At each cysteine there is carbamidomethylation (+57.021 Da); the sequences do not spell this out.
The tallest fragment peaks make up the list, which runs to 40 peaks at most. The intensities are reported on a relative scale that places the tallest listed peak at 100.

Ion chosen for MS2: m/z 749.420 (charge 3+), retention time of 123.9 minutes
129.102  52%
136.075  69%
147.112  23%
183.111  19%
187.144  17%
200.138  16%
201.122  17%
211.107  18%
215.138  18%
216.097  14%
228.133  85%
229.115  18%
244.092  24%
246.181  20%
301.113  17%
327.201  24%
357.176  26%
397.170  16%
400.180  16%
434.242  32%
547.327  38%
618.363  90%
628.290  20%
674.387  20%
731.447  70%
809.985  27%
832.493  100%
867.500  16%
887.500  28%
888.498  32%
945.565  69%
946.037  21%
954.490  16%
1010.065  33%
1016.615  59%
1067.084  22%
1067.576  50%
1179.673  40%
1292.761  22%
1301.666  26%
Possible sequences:
1) INEGVDPTKLYALTLAIGMVK (99%)
Modified residues: none
Theoretical neutral mass: 2245.2392 Da
Matched intensity: 90%
Bonds covered: 16 of 20
Residues the ladder does not order: G4-V5, P7-K9, G18-M19
Fragment assignments: y_1-H2O (129.102), imm. Y (136.075), y_1 (147.112), internal LT-CO (187.144), a_2 (200.138), b_2-NH3 (211.107), internal LT (215.138), internal NE-CO (216.097), b_2 (228.133), internal NE (244.092), y_2 (246.181), internal NEG (301.113), internal PTK (327.201), b_3 (357.176), b_4-NH3 (397.170), internal NEGV (400.180), y_4 (434.242), y_5 (547.327), y_6 (618.363), b_6 (628.290), internal PTKLYA (674.387), y_7 (731.447), y_15++ (809.985), y_8 (832.493), y_16++ (867.500), y_9 (945.565), b_9 (954.490), y_19++ (1010.065), y_10 (1016.615), y_20++ (1067.084), b_10 (1067.576), y_11 (1179.673), y_12 (1292.761), b_12 (1301.666)

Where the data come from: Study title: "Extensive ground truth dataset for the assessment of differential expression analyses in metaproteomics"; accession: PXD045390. Proteins were subjected to digestion with trypsin. Instrument and fragmentation method: Orbitrap Exploris 480, HCD.